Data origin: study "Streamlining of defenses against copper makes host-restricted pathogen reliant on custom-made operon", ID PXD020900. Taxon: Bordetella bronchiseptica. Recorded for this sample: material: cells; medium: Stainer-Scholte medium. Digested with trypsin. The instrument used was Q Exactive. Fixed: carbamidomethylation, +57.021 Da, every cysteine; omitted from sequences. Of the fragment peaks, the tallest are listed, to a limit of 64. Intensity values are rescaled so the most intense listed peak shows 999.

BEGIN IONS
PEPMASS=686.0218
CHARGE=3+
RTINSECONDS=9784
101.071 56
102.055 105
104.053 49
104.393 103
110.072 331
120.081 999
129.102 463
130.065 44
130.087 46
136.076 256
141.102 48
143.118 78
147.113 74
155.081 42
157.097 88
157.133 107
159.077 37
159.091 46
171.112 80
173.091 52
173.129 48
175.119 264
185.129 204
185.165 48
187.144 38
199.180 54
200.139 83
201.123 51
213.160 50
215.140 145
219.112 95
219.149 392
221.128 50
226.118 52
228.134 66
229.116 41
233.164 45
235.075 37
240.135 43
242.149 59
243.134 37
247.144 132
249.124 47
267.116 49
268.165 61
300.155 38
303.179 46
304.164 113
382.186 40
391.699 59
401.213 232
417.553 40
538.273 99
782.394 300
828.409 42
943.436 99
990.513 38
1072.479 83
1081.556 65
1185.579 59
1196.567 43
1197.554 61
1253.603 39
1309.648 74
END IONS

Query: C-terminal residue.
Arginine [R].

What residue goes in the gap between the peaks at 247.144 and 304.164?
Observed difference: 57.020. Matching residue: glycine (G). Residue mass: 57.021.

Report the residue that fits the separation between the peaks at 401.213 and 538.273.
Taking the difference yields 137.060, in agreement with histidine (H), residue mass 137.059.

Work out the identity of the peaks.
175.119 -> y1, 401.213 -> y3, 538.273 -> y4, 782.394 -> y6, 391.699 -> y6(2+), 1196.567 -> y10, 1309.648 -> y11, 247.144 -> b2, 304.164 -> b3, 219.149 -> a2, 129.102 -> internal VG-CO, 143.118 -> internal GL-CO, 157.097 -> internal VG, 171.112 -> internal GL, 201.123 -> internal LD-CO, 215.140 -> internal LE-CO, 229.116 -> internal LD, 243.134 -> internal LE, 300.155 -> internal GLE, 382.186 -> internal PFH, 102.055 -> Imm-E, 110.072 -> Imm-H, 120.081 -> Imm-F

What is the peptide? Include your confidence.
FVGVSEKLDGLEPFHPER (very high)

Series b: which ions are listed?
b2 and b3.

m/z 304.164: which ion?
m/z 304.164 is labelled b3, which refers to the first 3 residues (FVG), charge 1+.

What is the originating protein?
Signal recognition particle protein (ffh, A0ABR4R9G1), residues 285 to 302.